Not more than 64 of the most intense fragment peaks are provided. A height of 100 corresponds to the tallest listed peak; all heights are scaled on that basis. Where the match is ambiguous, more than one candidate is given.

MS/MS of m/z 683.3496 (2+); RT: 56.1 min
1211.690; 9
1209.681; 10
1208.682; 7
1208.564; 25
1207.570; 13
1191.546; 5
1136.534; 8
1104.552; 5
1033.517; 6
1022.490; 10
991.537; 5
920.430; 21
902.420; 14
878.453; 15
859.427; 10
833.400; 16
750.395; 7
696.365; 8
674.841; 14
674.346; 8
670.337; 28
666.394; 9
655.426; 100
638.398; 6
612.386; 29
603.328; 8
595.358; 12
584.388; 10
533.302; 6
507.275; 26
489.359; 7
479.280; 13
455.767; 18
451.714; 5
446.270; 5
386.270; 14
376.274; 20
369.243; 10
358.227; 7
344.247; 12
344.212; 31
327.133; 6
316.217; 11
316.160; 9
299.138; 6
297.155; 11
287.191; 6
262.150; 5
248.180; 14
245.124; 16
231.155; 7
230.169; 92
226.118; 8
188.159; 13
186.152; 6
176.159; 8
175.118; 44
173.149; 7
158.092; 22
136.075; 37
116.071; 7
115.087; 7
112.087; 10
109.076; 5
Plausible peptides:
1. [+229.1629]-NYYYSLASR	high, 99%
Modifications: a TMT 6/10/11-plex tag on the N-terminus | Elemental formula: C60[13C]4H93N14[15N]O18 | Monoisotopic mass: 1364.6928 Da | Precursor error: -5.9 ppm | Matched intensity: 49% | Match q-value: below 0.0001 | Species: Mus musculus | Measured neutral mass: 1364.685 Da | Residues whose order the peaks leave open: none
Ion assignments: 112.087 immonium R-NH3 | 136.075 immonium Y | 158.092 y1-NH3 | 175.118 y1 | 230.169 cleaved tag | 245.124 y2-NH3 | 262.150 y2 | 316.160 y3-NH3 | 316.217 a1 | 344.212 b1 | 446.270 y4 | 479.280 a2 | 507.275 b2 | 533.302 y5 | 670.337 b3 | 674.346 precursor-H2O++ | 674.841 precursor-NH3++ | 696.365 y6 | 833.400 b4 | 859.427 y7 | 902.420 b5-H2O | 920.430 b5 | 1022.490 y8 | 1033.517 b6 | 1104.552 b7

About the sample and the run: The sample material stems from Mus musculus. Conditions of this sample: material: CD4+ T cell blasts; extract: streptavidin affinity purification; mixed: p110δ-AviTag vs control pull-down, unstimulated vs TCR-stimulated. Digestion protease: trypsin. Data were collected with HCD fragmentation on Q Exactive Plus.